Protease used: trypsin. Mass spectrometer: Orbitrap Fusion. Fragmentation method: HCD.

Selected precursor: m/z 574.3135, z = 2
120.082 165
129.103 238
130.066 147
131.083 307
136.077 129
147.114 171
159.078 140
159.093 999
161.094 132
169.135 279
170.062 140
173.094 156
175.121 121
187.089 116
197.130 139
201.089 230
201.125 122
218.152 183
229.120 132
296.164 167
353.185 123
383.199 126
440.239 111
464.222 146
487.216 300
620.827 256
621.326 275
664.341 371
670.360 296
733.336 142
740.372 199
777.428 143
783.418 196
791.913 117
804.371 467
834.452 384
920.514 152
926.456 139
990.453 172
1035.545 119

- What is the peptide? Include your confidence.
  EALGLSIMDAK
Confidence in the match: confident

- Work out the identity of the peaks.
  129.103: y1-H2O; 147.114: y1; 173.094: a2; 201.089: b2; 201.125: y2-NH3; 218.152: y2; 296.164: b3-H2O; 353.185: b4-H2O; 464.222: y4; 664.341: y6; 777.428: y7; 834.452: y8